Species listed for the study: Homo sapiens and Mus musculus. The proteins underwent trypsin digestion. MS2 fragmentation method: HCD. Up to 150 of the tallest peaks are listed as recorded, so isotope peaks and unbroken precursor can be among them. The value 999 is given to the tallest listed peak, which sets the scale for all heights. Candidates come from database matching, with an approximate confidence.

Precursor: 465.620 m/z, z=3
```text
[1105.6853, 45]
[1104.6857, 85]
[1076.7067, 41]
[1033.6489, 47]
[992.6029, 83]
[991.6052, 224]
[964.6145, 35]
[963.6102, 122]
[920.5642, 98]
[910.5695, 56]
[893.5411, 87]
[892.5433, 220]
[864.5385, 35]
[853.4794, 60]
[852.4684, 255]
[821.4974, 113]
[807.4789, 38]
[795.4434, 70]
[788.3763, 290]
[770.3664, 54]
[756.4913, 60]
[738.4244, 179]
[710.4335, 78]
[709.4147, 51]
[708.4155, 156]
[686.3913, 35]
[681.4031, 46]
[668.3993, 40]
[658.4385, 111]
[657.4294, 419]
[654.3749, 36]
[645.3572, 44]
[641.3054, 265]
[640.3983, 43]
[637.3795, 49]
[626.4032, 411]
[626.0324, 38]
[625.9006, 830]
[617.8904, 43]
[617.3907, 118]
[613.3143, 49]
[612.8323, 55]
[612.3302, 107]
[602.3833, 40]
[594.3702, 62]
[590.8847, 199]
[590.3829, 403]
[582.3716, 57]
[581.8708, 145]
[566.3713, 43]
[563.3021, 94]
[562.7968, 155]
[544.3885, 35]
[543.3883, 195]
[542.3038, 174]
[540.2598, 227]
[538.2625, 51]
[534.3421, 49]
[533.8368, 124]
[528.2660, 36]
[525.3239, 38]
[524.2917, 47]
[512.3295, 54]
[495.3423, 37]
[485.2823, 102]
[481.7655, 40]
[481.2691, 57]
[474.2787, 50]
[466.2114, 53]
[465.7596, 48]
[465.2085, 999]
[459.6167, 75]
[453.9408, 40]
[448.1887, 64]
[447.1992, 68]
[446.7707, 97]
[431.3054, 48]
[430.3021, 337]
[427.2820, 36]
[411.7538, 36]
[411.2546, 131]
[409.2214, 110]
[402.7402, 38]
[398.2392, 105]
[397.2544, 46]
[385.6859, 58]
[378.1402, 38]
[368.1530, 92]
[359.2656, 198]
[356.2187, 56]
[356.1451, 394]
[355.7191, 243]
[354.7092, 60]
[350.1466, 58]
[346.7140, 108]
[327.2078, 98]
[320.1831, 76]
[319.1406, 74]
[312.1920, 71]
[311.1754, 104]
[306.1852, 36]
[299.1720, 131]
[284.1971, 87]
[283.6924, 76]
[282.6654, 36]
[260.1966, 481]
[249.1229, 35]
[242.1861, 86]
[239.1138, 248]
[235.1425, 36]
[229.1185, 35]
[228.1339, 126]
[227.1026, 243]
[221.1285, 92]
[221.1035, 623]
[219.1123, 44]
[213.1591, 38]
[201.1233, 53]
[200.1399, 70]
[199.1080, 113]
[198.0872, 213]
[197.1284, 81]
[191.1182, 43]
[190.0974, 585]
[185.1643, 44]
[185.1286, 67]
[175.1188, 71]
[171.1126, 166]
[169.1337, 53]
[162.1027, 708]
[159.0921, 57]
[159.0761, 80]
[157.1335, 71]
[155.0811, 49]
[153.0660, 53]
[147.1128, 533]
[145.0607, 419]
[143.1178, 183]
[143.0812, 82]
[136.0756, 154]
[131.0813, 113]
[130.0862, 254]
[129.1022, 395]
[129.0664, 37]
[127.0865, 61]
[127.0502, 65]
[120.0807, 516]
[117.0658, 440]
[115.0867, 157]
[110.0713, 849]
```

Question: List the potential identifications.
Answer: GSALRGPVNLAVLK, 0.99

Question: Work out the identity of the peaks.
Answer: 117.0658 a2 | 127.0502 b2-H2O | 129.1022 y1-H2O | 130.0862 y1-NH3 | 145.0607 b2 | 147.1128 y1 | 198.0872 b3-H2O | 242.1861 y2-H2O | 260.1966 y2 | 284.1971 internal LAV | 299.1720 internal NLA | 320.1831 b7++ | 359.2656 y3 | 398.2392 internal VNLA | 427.2820 y8++ | 430.3021 y4 | 431.3054 y4 iso1 | 459.6167 precursor-H2O+++ | 474.2787 b10-H2O++ | 485.2823 b5 | 524.2917 b6-H2O | 525.3239 y10-NH3++ | 533.8368 y10++ | 534.3421 y10++ iso1 | 542.3038 b6 | 543.3883 y5 | 544.3885 y5 iso1 | 581.8708 y11-NH3++ | 582.3716 y11-NH3++ iso1 | 590.3829 y11++ | 590.8847 y11++ iso1 | 617.3907 y12-NH3++ | 617.8904 y12-NH3++ iso1 | 625.9006 y12++ | 626.4032 y12++ iso1 | 640.3983 y6-NH3 | 657.4294 y6 | 658.4385 y6 iso1 | 710.4335 a8 | 738.4244 b8 | 756.4913 y7 | 852.4684 b9 | 853.4794 b9 iso1 | 910.5695 y9
Looks chimeric with: AAFTMFSR (2+, m/z 465.73): 143.0812 b2 | 175.1188 y1 | 409.2214 y3 | 540.2598 y4 | 641.3054 y5 | 788.3763 y6